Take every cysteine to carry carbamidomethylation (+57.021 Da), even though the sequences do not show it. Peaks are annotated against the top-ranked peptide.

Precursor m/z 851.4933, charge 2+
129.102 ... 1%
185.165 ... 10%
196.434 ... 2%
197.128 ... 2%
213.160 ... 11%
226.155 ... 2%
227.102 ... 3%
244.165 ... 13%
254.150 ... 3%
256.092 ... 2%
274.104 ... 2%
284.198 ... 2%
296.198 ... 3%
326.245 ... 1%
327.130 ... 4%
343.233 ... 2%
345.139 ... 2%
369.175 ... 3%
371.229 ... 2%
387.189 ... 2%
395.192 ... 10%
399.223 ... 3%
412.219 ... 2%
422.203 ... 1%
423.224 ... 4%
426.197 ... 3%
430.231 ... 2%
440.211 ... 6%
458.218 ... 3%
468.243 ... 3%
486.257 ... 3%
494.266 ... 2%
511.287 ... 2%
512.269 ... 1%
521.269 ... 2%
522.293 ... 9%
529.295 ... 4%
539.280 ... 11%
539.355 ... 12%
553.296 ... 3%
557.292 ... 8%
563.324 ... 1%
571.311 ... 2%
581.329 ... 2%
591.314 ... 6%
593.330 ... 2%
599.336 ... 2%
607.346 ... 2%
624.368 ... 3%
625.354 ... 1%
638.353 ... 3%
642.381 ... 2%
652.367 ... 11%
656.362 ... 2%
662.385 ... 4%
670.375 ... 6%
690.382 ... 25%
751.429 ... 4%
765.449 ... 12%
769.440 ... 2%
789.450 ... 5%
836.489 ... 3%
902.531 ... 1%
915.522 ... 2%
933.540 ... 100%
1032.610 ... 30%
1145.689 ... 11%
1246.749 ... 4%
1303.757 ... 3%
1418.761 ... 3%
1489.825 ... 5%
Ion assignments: y1-H2O+ = 129.102, a2+ = 185.165, VP internal = 197.128, b2+ = 213.160, y2-H2O+ = 226.155, PE internal = 227.102, y2+ = 244.165, DGT-H2O internal = 256.092, DGT internal = 274.104, b3+ = 284.198, PVV internal = 296.198, y3+ = 343.233, ADGT internal = 345.139, a4+ = 371.229, DGTI internal = 387.189, PAPE internal = 395.192, b4+ = 399.223, PEPV internal = 423.224, PEPVV internal = 522.293, a6+ = 529.295, b6-H2O+ = 539.280, y5+ = 539.355, b6+ = 557.292, PAPEPV internal = 591.314, a7+ = 642.381, b7-H2O+ = 652.367, b7+ = 670.375, b8-H2O+ = 751.429, y7+ = 765.449, b8+ = 769.440, y8+ = 836.489, y9-H2O+ = 915.522, y9+ = 933.540, y10+ = 1032.610, y11+ = 1145.689, y12+ = 1246.749, y13+ = 1303.757, y15+ = 1489.825
Top hit: LVADGTIVPAPEPVVPK [99%]
Modified residues: none | Precursor mass error: +0.5 ppm | Share of listed intensity explained: 75% | Bonds covered: 12 of 16 | From protein: ATP citrate synthase (acl1, A0A8S8ZNB4) | Organism: Sordaria macrospora | Stretches of unproven order: L1-V2, P11-E12, P13-V14, P16-K17

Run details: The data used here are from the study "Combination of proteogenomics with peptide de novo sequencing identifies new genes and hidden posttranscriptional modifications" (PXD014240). Sample species: Sordaria macrospora. Sample details: strain: R19027 (wild type); genotype: wild type; genome: PRJNA391581; material: mycelium; time: 7 days; medium: BMM liquid medium; method: trypsin digestion, pH 8. Digested with trypsin.